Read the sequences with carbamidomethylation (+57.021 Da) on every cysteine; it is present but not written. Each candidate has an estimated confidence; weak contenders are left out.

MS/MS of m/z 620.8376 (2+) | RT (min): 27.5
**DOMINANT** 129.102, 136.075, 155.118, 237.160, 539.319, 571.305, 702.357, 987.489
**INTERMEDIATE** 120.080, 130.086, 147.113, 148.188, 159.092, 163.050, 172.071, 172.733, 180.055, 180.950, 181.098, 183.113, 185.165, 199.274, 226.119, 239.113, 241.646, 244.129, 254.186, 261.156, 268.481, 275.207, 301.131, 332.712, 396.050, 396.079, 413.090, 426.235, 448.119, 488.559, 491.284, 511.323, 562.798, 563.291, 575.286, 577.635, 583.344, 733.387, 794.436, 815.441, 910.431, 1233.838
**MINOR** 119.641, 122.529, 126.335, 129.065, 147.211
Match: (+26)-VKGDIPASWNK
P(correct): 0.85
Mods: an acetaldehyde adduct on the N-terminus
Calculated monoisotopic mass: 1239.6612 Da
Share of listed intensity explained: 51%
Cleavages seen: 6 of 10
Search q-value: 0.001
Taxon: Flavobacterium johnsoniae
Observed mass: 1239.661 Da
Peak assignments: {"y(9)": 987.489, "y(1)-H2O": 129.102, "b(2)-NH3": 237.160, "y(6)": 702.357, "b(5)": 539.319, "y(2)": 261.156, "y(7)": 815.441, "b(4)": 426.235, "immonium W": 159.092, "b(2)": 254.186, "y(1)": 147.113, "y(1)-NH3": 130.086, "b(8)": 794.436, "a(5)": 511.323, "internal WN": 301.131, "y(2)-NH3": 244.129}

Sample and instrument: Source species: Flavobacterium johnsoniae UW101. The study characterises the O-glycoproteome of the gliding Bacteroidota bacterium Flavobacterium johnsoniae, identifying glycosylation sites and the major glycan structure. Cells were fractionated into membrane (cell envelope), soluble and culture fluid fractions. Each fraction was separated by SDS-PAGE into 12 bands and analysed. The sample: strain: UW101; extract: SDS-PAGE gel bands, trypsin digest. Digest: trypsin. For these measurements the instrument was Orbitrap Fusion Lumos.